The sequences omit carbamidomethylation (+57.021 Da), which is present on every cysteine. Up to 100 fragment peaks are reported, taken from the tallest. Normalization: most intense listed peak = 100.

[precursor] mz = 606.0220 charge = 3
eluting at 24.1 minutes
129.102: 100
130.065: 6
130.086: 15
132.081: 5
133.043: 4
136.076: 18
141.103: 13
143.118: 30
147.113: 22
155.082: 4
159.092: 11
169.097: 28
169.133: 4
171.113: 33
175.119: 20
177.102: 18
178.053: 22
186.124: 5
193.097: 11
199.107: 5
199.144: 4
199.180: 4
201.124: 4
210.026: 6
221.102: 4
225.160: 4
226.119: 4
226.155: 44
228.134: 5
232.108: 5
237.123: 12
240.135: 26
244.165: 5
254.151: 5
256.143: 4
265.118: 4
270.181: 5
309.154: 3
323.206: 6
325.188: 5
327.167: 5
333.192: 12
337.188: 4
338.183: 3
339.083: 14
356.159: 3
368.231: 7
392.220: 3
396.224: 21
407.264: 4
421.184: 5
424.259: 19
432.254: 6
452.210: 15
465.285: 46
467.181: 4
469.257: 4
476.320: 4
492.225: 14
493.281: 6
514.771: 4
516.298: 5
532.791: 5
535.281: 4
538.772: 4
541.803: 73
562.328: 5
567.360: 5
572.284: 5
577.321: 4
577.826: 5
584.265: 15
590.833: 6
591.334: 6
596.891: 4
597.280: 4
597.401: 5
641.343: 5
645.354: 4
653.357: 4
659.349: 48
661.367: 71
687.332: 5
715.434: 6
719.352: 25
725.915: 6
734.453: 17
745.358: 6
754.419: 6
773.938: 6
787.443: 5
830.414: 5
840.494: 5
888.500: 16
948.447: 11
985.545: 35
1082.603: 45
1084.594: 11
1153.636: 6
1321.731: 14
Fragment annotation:
mz,ion
147.113,y1 +K
333.192,y2 +W
659.349,y5 +PTQ
787.443,y6 +K
888.500,y7 +T
985.545,y8 +P
493.281,y8(2+)
1082.603,y9 +P
541.803,y9(2+)
1153.636,y10 +A
577.321,y10(2+)
1321.731,y12 +PA
661.367,y12(2+)
773.938,y14(2+) +PK
516.298,y14(3+)
171.113,b2 +GL
270.181,b3 +V
734.453,b8
129.102,y1-H2O
130.086,y1-NH3
641.343,y5-H2O
323.206,b7-H2O(2+)
143.118,a2
240.135,internal PAA
309.154,internal PTQ-H2O
327.167,internal PTQ
337.188,internal PAAP
368.231,internal KPAA
424.259,internal PPTK
465.285,internal PKPAA
653.357,internal PTKPTQ
159.092,imm. W
577.826,y10(2+) 13C
Peptide candidates:
1. GLVPKPAAPPTKPTQWK | confident
PTMs: none
Precursor mass error: +1.9 ppm
Explained intensity: 57%
Protein match: Vasculin (GPBP1, Q86WP2)
Protein positions: 210-226
Observed mass: 1815.044 Da
Residues whose order the peaks leave open: G1-L2, P4-K5, P6-A7, P13-Q15

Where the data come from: Sample organism: Homo sapiens. Paclitaxel-arrested 293T cells lysed, anti-FLAG immunoprecipitation, SDS-PAGE, in-gel tryptic digestion; nano-LC C18 120 min gradient, Q Exactive HF-X DDA, ion trap CID MS/MS; Sequest HT/Proteome Discoverer and SAINT scoring. Experimental condition: strain: HEK293T; material: cells; treatment: paclitaxel (mitotic arrest); time: mitosis; medium: DMEM with 10% fetal bovine serum; extract: anti-FLAG immunoprecipitation, in-gel digest. The digest was prepared with trypsin. Frag. method: HCD.